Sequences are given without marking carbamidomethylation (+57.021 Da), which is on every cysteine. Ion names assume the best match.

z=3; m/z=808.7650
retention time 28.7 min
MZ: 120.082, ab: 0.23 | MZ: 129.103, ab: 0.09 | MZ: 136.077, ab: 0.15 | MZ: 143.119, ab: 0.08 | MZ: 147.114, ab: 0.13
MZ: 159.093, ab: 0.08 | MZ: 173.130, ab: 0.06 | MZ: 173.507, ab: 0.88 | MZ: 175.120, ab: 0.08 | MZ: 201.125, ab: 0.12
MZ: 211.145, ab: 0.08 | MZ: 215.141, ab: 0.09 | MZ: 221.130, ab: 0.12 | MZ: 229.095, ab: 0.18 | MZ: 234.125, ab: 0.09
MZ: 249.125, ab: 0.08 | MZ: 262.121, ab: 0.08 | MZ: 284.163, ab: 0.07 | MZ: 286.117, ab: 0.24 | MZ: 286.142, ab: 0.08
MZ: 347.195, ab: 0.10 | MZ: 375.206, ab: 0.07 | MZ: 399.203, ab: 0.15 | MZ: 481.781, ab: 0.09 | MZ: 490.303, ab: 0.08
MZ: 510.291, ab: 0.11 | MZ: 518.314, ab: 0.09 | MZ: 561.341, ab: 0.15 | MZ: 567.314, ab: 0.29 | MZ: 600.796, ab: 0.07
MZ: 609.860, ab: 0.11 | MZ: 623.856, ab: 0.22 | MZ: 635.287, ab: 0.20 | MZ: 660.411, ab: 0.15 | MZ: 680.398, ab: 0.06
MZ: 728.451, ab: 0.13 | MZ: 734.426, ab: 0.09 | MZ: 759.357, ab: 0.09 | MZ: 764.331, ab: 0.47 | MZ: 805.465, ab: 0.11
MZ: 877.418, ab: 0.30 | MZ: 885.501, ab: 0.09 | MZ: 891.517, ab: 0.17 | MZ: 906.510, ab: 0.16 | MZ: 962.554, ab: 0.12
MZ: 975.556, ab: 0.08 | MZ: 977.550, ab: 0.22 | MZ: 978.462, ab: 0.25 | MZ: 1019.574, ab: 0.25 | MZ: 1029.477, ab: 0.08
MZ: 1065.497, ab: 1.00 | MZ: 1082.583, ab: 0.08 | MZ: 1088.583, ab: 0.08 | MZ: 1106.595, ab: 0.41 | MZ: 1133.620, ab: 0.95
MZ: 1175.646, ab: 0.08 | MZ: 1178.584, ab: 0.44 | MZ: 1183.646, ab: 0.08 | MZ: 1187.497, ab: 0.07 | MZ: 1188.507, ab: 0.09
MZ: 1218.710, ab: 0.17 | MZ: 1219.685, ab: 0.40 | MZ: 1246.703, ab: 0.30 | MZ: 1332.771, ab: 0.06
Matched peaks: [(120.082, "imm F"), (129.103, "y1-H2O"), (136.077, "imm Y"), (147.114, "y1"), (173.130, "internal IS-CO"), (201.125, "internal IS"), (211.145, "internal PI"), (215.141, "internal TI"), (221.130, "a2"), (249.125, "b2"), (347.195, "y3"), (481.781, "b8 2+"), (510.291, "b9 2+"), (518.314, "b4"), (567.314, "b10 2+"), (623.856, "b11 2+"), (635.287, "y5"), (680.398, "b12 2+"), (728.451, "b6"), (764.331, "y6"), (877.418, "y7"), (891.517, "b7"), (962.554, "b8"), (978.462, "y8"), (1019.574, "b9"), (1065.497, "y9"), (1088.583, "y19 2+"), (1133.620, "b10"), (1178.584, "y10"), (1218.710, "a11"), (1246.703, "b11")]
Match: TFIRPIYAGNIISTIECQAEK (high, 99%)
Error: +8.8 ppm
Intensity explained: 59%
Order not shown by the fragments: T1-F2, I3-R4, P5-I6, C17-Q18, A19-E20
Further peaks fit a co-eluting peptide: NNGLIEATAIEAVFR (2+), giving y1 175.120, b2 229.095, b3 286.117, b4 399.203, y6 734.426, y7 805.465, y8 906.510, y9 977.550, y10 1106.595, y11 1219.685, y12 1332.771

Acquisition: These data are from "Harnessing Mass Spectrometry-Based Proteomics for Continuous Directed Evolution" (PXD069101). Organism of origin: Saccharomyces cerevisiae. Experimental condition: method: nano C18 LC, Orbitrap Fusion DDA, label-free. Digestion protease: trypsin. Ions fragmented via HCD.